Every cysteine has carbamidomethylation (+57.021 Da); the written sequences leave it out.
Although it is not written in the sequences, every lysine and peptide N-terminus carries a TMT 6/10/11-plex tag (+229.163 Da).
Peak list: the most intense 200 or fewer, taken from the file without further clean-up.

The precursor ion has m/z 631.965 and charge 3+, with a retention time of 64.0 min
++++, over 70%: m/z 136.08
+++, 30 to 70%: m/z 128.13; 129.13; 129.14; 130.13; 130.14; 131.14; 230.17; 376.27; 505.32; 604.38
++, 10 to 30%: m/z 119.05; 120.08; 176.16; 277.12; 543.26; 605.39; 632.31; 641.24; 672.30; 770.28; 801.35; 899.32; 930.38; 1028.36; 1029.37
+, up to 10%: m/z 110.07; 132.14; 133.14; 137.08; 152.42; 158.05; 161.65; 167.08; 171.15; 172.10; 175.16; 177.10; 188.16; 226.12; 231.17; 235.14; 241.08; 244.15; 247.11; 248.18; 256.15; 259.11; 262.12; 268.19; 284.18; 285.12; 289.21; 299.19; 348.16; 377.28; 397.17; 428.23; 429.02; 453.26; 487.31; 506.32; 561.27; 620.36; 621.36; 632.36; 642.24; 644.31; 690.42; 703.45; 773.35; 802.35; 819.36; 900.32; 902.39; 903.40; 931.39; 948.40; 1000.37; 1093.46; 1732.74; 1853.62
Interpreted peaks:
* 136.08 = imm Y
* 505.32 = y2
* 604.38 = y3
* 376.27 = y1
* 230.17 = cleaved tag
* 130.13 = reporter
* 129.14 = reporter
* 130.14 = reporter
* 129.13 = reporter
* 131.14 = reporter
* 128.13 = reporter
* 1028.36 = b6
* 930.38 = b6-H3PO4
* 543.26 = b3-H3PO4
* 899.32 = b5
* 801.35 = b5-H3PO4
* 1029.37 = b6 isotope
* 641.24 = b3
* 605.39 = y3 isotope
* 770.28 = b4
* 672.30 = b4-H3PO4
* 137.08 = imm Y isotope
* 931.39 = b6-H3PO4 isotope
* 703.45 = y4
* 377.28 = y1 isotope
* 506.32 = y2 isotope
* 487.31 = y2-H2O
* 1093.46 = b7-H3PO4
* 428.23 = b2-H3PO4
* 1000.37 = a6
* 802.35 = b5-H3PO4 isotope
* 397.17 = b1
* 132.14 = reporter isotope
* 900.32 = b5 isotope
* 642.24 = b3 isotope
* 231.17 = cleaved tag isotope
Peptide: S(ph)EDEEEYVVEK
Posterior probability: 0.99
Other candidates: none in contention
Modified residues: phosphorylation on S1
Formula: C73[13C]8H127N14[15N]2O33P
Bonds covered: 9 of 10
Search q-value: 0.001
Protein's organism: Homo sapiens
Observed mass: 1892.873 Da
Termini: one end was not made by the enzyme
Order not fixed by the main ion series: E2-D3

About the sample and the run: Sample: Homo sapiens. Recorded for this sample: strain: KKU-100; material: biliary tract cancer cells; extract: IMAC phosphopeptide enrichment. Protein cleavage by trypsin. Which instrument? Q Exactive.